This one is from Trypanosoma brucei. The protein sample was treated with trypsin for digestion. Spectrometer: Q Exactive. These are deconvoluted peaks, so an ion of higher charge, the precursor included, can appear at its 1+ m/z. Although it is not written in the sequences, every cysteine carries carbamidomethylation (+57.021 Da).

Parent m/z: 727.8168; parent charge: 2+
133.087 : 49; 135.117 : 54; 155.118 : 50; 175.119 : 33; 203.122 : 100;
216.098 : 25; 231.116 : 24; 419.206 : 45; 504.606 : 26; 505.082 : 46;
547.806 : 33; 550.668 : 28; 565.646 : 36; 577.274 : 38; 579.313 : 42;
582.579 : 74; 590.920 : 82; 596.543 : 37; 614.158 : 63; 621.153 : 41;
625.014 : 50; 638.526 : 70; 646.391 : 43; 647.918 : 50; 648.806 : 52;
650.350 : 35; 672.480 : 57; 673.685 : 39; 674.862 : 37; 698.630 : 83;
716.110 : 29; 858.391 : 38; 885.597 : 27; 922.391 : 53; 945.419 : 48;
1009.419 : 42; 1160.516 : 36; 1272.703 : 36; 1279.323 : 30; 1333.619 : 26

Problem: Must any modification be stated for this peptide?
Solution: Yes; oxidation on M12.

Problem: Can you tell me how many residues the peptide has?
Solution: The peptide has 13 residues.

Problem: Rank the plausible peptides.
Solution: VMNTSSEEGTPM[+15.9949]R
Posterior probability: 99%

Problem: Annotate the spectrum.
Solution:
  175.12 y1
  203.12 a2
  231.12 b2
  419.21 y3
  577.27 y5
  858.39 y8-CH4SO
  922.39 y8
  945.42 y9-CH4SO
  1009.42 y9
  1160.52 y11-CH4SO

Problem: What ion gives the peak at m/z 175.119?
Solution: The ion observed at m/z 175.119 is y1. It represents the last residue (R), charge 1+.